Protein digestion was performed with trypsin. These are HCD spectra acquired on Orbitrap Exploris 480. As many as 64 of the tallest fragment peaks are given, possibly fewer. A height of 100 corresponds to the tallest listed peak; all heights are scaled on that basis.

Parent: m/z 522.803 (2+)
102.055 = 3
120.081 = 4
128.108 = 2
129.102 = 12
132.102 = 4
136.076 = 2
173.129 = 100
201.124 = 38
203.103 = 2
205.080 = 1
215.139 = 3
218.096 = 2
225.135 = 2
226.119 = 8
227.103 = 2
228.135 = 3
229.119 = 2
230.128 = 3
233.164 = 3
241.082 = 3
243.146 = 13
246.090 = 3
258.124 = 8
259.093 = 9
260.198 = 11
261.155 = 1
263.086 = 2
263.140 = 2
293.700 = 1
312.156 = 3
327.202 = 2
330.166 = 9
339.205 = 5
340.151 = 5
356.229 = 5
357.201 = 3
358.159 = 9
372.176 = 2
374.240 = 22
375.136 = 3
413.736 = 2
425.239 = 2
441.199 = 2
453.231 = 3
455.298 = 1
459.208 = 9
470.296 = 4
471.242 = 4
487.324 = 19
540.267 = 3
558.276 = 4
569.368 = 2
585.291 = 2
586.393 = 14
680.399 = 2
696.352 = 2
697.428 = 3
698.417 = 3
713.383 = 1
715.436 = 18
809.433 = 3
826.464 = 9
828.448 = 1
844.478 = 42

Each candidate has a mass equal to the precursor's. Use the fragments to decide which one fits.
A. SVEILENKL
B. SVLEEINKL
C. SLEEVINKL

SLEEVINKL, option C. Matched ions (b and y): 3 for A, 5 for B and 12 for C.

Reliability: almost certain
Labelled peaks:
a2+: 173.129
y7+: 844.478
b2+: 201.124
y3+: 374.240
y4+: 487.324
y6+: 715.436
y5+: 586.393
internal-NK: 243.146
y2+: 260.198
internal-EE: 259.093
internal-EEV: 358.159
b3+: 330.166
b4+: 459.208
y7-H2O+: 826.464
y3-H2O+: 356.229
internal-EEV-H2O: 340.151
b5+: 558.276
y4-NH3+: 470.296
internal-LEEV: 471.242
y1+: 132.102
imm E: 102.055
b3-H2O+: 312.156
internal-EE-H2O: 241.082
internal-IN: 228.135
b5-H2O+: 540.267
y6-H2O+: 697.428
internal-VIN: 327.202
b4-H2O+: 441.199
internal-LEE: 372.176
y5-NH3+: 569.368
internal-EV: 229.119
y7-H2O++: 413.736
y5++: 293.700
internal-VINK: 455.298